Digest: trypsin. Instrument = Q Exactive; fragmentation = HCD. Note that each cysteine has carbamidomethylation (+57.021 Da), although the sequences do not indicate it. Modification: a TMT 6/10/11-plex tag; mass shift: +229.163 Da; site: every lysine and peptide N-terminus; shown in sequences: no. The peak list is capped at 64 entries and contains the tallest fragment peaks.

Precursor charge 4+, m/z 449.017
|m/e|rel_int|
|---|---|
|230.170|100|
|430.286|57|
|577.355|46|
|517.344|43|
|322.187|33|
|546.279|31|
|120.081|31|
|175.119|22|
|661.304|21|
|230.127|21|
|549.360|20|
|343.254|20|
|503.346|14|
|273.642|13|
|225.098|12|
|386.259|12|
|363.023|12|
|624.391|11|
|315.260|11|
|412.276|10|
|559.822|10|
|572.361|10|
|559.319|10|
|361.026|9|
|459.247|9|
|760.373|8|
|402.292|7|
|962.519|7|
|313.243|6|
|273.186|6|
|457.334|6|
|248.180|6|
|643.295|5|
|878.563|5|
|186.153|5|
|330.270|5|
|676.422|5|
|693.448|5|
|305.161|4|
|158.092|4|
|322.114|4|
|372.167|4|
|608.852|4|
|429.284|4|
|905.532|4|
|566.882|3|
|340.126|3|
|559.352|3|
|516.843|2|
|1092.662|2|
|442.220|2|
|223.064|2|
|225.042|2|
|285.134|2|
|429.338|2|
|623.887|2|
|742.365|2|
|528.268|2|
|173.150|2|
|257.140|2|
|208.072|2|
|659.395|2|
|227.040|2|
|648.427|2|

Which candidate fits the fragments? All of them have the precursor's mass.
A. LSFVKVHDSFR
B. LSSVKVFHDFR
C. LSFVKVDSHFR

Answer: C
Per candidate, the matched b and y ions number 12 for A, 4 for B and 17 for C.

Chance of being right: 99%
Annotated peaks: 175.119 (y1) | 322.187 (y2) | 459.247 (y3) | 230.127 (y3^2) | 546.279 (y4) | 273.642 (y4^2) | 661.304 (y5) | 760.373 (y6) | 559.319 (y7^2) | 608.852 (y8^2) | 343.254 (b1) | 430.286 (b2) | 577.355 (b3) | 676.422 (b4) | 517.344 (b5^2) | 566.882 (b6^2) | 624.391 (b7^2) | 158.092 (y1-NH3) | 305.161 (y2-NH3) | 442.220 (y3-NH3) | 528.268 (y4-H2O) | 643.295 (y5-H2O) | 742.365 (y6-H2O) | 412.276 (b2-H2O) | 659.395 (b8-NH3^2) | 315.260 (a1) | 402.292 (a2) | 549.360 (a3) | 648.427 (a4) | 225.098 (int SH) | 257.140 (int HF-CO) | 285.134 (int HF) | 322.114 (int DSH-H2O) | 340.126 (int DSH) | 372.167 (int SHF) | 429.338 (int VK-CO) | 457.334 (int VK) | 572.361 (int KVD) | 120.081 (F immonium) | 230.170 (intact tag) | 559.822 (y7^2+i)